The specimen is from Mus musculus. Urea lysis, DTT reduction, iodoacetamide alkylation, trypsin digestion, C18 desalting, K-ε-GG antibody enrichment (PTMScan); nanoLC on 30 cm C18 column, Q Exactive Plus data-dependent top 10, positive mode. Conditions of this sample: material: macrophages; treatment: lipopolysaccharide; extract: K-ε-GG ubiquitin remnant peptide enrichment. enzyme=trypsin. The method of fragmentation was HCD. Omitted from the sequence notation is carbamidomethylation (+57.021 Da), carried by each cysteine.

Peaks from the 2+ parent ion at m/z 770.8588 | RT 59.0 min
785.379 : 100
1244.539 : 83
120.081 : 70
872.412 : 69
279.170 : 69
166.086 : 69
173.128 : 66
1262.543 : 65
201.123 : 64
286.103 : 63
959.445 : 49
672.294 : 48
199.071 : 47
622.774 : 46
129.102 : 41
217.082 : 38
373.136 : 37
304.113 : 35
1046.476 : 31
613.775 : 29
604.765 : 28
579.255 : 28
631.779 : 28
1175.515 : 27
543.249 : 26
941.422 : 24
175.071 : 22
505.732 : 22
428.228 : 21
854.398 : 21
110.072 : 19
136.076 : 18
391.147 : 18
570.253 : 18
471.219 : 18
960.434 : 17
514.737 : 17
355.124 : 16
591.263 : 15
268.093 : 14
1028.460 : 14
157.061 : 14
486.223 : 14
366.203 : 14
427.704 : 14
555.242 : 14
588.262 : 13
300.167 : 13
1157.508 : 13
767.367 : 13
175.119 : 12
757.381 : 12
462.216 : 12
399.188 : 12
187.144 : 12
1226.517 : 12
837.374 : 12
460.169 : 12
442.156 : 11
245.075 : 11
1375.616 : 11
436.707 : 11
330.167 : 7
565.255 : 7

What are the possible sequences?
1) K[GG]GQDELSSSESLF | confident, 99%

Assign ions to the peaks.
Imm-F at 120.081, int. SS-H2O at 157.061, y1 at 166.086, int. LS-CO at 173.128, int. SS at 175.071, int. SE-H2O at 199.071, int. LS at 201.123, int. SE at 217.082, int. DE at 245.075, y2 at 279.170, int. SSE-H2O at 286.103, b2 at 300.167, int. SSE at 304.113, int. ELS at 330.167, int. QDE-H2O at 355.124, y3 at 366.203, int. QDE at 373.136, int. SSSE at 391.147, b7-H2O++ at 427.704, b3 at 428.228, b7++ at 436.707, b8-H2O++ at 471.219, int. QDEL at 486.223, b9-H2O++ at 514.737, b4 at 543.249, b10-H2O++ at 579.255, b10++ at 588.262, b11-H2O++ at 622.774, b11++ at 631.779, b5 at 672.294, a6 at 757.381, b6-H2O at 767.367, b6 at 785.379, b7-H2O at 854.398, b7 at 872.412, b8-H2O at 941.422, b8 at 959.445, b9-H2O at 1028.460, b9 at 1046.476, b10-H2O at 1157.508, b10 at 1175.515, b11-H2O at 1244.539, b11 at 1262.543

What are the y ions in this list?
y1, y2 and y3.

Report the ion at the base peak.
m/z 785.379, ion b6, the first 6 residues (KGQDEL), charge 1+.

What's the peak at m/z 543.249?
The ion b4 gives the peak at m/z 543.249; it corresponds to the first 4 residues (KGQD), charge 1+.

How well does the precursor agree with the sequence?
By calculation the m/z is 770.8599, which means an error of -1.4 ppm.